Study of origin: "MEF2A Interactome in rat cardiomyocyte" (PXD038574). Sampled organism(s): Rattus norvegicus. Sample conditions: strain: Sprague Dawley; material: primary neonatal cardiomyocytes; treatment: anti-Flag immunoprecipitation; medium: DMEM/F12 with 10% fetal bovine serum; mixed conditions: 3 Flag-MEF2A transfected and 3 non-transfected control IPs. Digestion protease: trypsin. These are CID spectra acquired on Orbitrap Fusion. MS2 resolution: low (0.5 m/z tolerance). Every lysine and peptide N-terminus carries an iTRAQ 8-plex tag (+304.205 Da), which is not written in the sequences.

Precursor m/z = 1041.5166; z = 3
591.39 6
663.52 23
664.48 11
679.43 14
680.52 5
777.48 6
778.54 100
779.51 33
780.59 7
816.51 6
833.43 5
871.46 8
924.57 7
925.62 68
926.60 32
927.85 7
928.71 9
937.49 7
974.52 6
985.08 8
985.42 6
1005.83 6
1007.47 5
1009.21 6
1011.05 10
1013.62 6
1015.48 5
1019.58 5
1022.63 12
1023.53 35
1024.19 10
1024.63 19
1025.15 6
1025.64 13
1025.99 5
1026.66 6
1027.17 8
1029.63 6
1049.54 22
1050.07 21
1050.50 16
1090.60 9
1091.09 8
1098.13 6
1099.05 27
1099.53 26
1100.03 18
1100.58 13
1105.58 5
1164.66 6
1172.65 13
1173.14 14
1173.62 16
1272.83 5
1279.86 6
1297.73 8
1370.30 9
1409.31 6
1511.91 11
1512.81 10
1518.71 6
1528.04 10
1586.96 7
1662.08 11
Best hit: NM[+15.9949]IPFDQMTIDDLNEVFPETK picked at isotope +1
Estimated probability: 0.40
Competing matches: N[+0.9840]MIPFDQM[+15.9949]TIDDLNEVFPETK, 0.15; NM[+15.9949]IPFDQMTIDDLN[+0.9840]EVFPETK, 0.15; N[+0.9840]M[+15.9949]IPFDQMTIDDLNEVFPETK, 0.10
Protein's organism: Rattus norvegicus; Precursor neutral mass: 3121.528 Da (M+1 peak)
Explained peaks for the first candidate: 778.54 y4, 925.62 y5, 1024.63 y6, 1173.62 y17^2+, 679.43 b3, 1297.73 b8, 1511.91 b10, 871.46 b12^2+, 985.08 b14^2+, 1049.54 b15^2+, 1099.05 b16^2+, 1172.65 b17^2+, 663.52 y3-H2O, 680.52 b3 iso1, 779.51 y4 iso1, 926.60 y5 iso1, 1512.81 b10 iso1